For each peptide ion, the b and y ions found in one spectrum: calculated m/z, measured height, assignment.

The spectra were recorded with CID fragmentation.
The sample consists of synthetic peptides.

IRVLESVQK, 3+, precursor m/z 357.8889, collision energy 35
* (147.113; 13) "y1"
* (185.134; 10) "b3²⁺"
* (187.624; 19) "y3²⁺"
* (231.140; 18) "y4²⁺"
* (241.676; 11) "b4²⁺"
* (270.192; 8) "b2"
* (275.171; 11) "y2"
* (295.661; 4) "y5²⁺"
* (306.197; 47) "b5²⁺"
* (349.713; 43) "b6²⁺"
* (352.203; 100) "y6²⁺"
* (369.261; 13) "b3"
* (374.240; 12) "y3"
* (399.248; 8) "b7²⁺"
* (401.737; 2) "y7²⁺"
* (461.272; 62) "y4"
* (463.277; 10) "b8²⁺"
* (479.788; 14) "y8²⁺"
* (482.345; 16) "b4"
* (590.314; 16) "y5"
* (611.388; 11) "b5"
* (698.420; 2) "b6"

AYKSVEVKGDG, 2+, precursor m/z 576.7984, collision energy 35
* (235.108; 3) "b2"
* (248.088; 4) "y3"
* (363.203; 11) "b3"
* (376.183; 28) "y4"
* (450.235; 15) "b4"
* (453.258; 3) "b8²⁺"
* (459.748; 89) "y9²⁺"
* (475.251; 30) "y5"
* (481.769; 4) "b9²⁺"
* (539.282; 57) "b10²⁺"
* (541.280; 18) "y10²⁺"
* (549.303; 19) "b5"
* (604.294; 26) "y6"
* (678.346; 17) "b6"
* (703.362; 31) "y7"
* (777.414; 24) "b7"
* (790.394; 100) "y8"
* (905.509; 9) "b8"
* (918.489; 19) "y9"

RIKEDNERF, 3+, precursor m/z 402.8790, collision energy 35
* (166.086; 6) "y1"
* (264.169; 19) "b4²⁺"
* (270.192; 42) "b2"
* (322.187; 100) "y2"
* (378.704; 6) "b6²⁺"
* (398.287; 13) "b3"
* (443.225; 3) "b7²⁺"
* (451.230; 39) "y3"
* (469.222; 6) "y7²⁺"
* (521.275; 10) "b8²⁺"
* (525.764; 3) "y8²⁺"
* (527.330; 13) "b4"
* (565.273; 68) "y4"
* (642.357; 6) "b5"
* (680.300; 19) "y5"
* (809.342; 6) "y6"

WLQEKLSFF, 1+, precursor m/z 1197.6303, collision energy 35
* (428.229; 20) "b3"
* (557.272; 34) "b4"
* (641.366; 22) "y5"
* (685.367; 37) "b5"
* (770.408; 22) "y6"
* (798.451; 100) "b6"
* (885.483; 88) "b7"
* (898.467; 12) "y7"
* (1032.551; 98) "b8"

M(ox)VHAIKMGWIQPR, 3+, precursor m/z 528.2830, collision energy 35
* (175.119; 3) "y1"
* (247.111; 6) "b2"
* (272.172; 8) "y2"
* (348.697; 1) "b6²⁺"
* (350.200; 3) "y5²⁺"
* (384.170; 9) "b3"
* (400.230; 17) "y3"
* (414.217; 6) "b7²⁺"
* (442.728; 5) "b8²⁺"
* (444.231; 8) "y7²⁺"
* (455.207; 6) "b4"
* (508.279; 18) "y8²⁺"
* (513.314; 33) "y4"
* (535.767; 3) "b9²⁺"
* (564.821; 9) "y9²⁺"
* (568.291; 12) "b5"
* (592.309; 8) "b10²⁺"
* (600.340; 29) "y10²⁺"
* (656.339; 4) "b11²⁺"
* (668.869; 100) "y11²⁺"
* (696.386; 8) "b6"
* (699.394; 13) "y5"
* (704.865; 3) "b12²⁺"
* (718.403; 4) "y12²⁺"
* (756.415; 21) "y6"
* (884.448; 1) "b8"
* (887.456; 8) "y7"
* (1128.635; 3) "y9"

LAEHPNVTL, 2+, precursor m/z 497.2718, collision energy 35
* (185.128; 5) "b2"
* (233.150; 49) "y2"
* (314.171; 2) "b3"
* (332.218; 2) "y3"
* (381.201; 6) "b7²⁺"
* (431.725; 100) "b8²⁺"
* (440.730; 4) "y8²⁺"
* (451.230; 18) "b4"
* (543.314; 16) "y5"
* (662.326; 6) "b6"
* (680.373; 3) "y6"
* (761.394; 90) "b7"
* (809.415; 11) "y7"
* (862.442; 62) "b8"
* (880.452; 5) "y8"

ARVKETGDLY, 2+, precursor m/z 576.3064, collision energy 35
* (182.081; 3) "y1"
* (228.146; 6) "b2"
* (295.165; 14) "y2"
* (327.214; 6) "b3"
* (371.714; 7) "b7²⁺"
* (429.227; 44) "b8²⁺"
* (455.309; 24) "b4"
* (462.737; 3) "y8²⁺"
* (485.769; 100) "b9²⁺"
* (568.261; 8) "y5"
* (584.352; 14) "b5"
* (685.399; 8) "b6"
* (697.304; 5) "y6"
* (742.421; 7) "b7"
* (825.399; 2) "y7"
* (857.448; 32) "b8"
* (924.467; 4) "y8"
* (970.532; 6) "b9"

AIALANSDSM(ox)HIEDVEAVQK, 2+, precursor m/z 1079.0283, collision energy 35
* (374.240; 14) "y3"
* (440.287; 7) "b5"
* (445.277; 50) "y4"
* (554.330; 7) "b6"
* (574.320; 43) "y5"
* (673.388; 79) "y6"
* (742.838; 14) "b14²⁺"
* (756.389; 21) "b8"
* (788.415; 57) "y7"
* (792.372; 14) "b15²⁺"
* (802.367; 7) "y14²⁺"
* (843.421; 7) "b9"
* (856.893; 14) "b16²⁺"
* (859.388; 43) "y15²⁺"
* (892.412; 36) "b17²⁺"
* (894.907; 50) "y16²⁺"
* (917.457; 100) "y8"
* (941.946; 7) "b18²⁺"
* (951.449; 57) "y17²⁺"
* (986.968; 100) "y18²⁺"
* (990.456; 7) "b10"
* (1005.975; 14) "b19²⁺"
* (1030.542; 57) "y9"
* (1043.510; 14) "y19²⁺"
* (1127.515; 43) "b11"
* (1167.600; 93) "y10"
* (1240.599; 71) "b12"
* (1314.636; 21) "y11"
* (1369.642; 50) "b13"
* (1401.668; 71) "y12"
* (1484.669; 79) "b14"
* (1516.695; 29) "y13"
* (1583.737; 64) "b15"
* (1603.727; 29) "y14"
* (1712.780; 50) "b16"
* (1717.770; 36) "y15"
* (1783.817; 29) "b17"
* (1788.807; 21) "y16"
* (1882.885; 64) "b18"

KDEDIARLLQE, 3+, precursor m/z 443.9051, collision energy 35
* (148.060; 15) "y1"
* (276.119; 9) "y2"
* (301.145; 2) "b5²⁺"
* (336.664; 4) "b6²⁺"
* (414.714; 7) "b7²⁺"
* (421.758; 1) "y7²⁺"
* (471.256; 6) "b8²⁺"
* (488.199; 6) "b4"
* (502.287; 1) "y4"
* (527.798; 96) "b9²⁺"
* (543.793; 1) "y9²⁺"
* (591.828; 100) "b10²⁺"
* (601.283; 7) "b5"
* (658.388; 1) "y5"

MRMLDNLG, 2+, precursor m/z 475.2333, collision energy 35
* (189.123; 3) "y2"
* (288.149; 2) "b2"
* (303.166; 2) "y3"
* (381.175; 3) "b6²⁺"
* (418.193; 5) "y4"
* (419.189; 5) "b3"
* (437.717; 100) "b7²⁺"
* (532.273; 6) "b4"
* (647.300; 5) "b5"
* (662.318; 2) "y6"
* (761.343; 13) "b6"

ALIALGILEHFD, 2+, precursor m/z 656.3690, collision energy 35
* (281.113; 15) "y2"
* (298.213; 11) "b3"
* (369.250; 31) "b4"
* (418.172; 31) "y3"
* (472.248; 1) "y8²⁺"
* (482.334; 39) "b5"
* (516.316; 20) "b10²⁺"
* (539.355; 31) "b6"
* (547.215; 36) "y4"
* (564.308; 20) "y10²⁺"
* (589.850; 14) "b11²⁺"
* (620.850; 2) "y11²⁺"
* (660.299; 2) "y5"
* (765.523; 28) "b8"
* (773.383; 18) "y6"
* (830.404; 100) "y7"
* (894.566; 22) "b9"
* (943.488; 24) "y8"
* (1014.525; 20) "y9"
* (1031.625; 42) "b10"
* (1127.609; 7) "y10"
* (1178.693; 2) "b11"

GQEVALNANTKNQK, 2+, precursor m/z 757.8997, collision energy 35
* (275.171; 2) "y2"
* (315.130; 18) "b3"
* (389.214; 24) "y3"
* (414.198; 7) "b4"
* (459.244; 2) "y8²⁺"
* (485.235; 10) "b5"
* (515.786; 5) "y9²⁺"
* (517.309; 9) "y4"
* (551.304; 17) "y10²⁺"
* (598.320; 11) "b6"
* (600.838; 38) "y11²⁺"
* (618.357; 18) "y5"
* (620.818; 3) "b12²⁺"
* (665.360; 34) "y12²⁺"
* (684.847; 8) "b13²⁺"
* (712.362; 6) "b7"
* (729.389; 2) "y13²⁺"
* (732.400; 33) "y6"
* (783.400; 7) "b8"
* (803.437; 38) "y7"
* (897.442; 4) "b9"
* (917.480; 100) "y8"
* (998.490; 7) "b10"
* (1030.564; 66) "y9"
* (1101.601; 83) "y10"
* (1126.585; 8) "b11"
* (1200.670; 14) "y11"
* (1240.628; 9) "b12"
* (1329.712; 8) "y12"
* (1368.687; 11) "b13"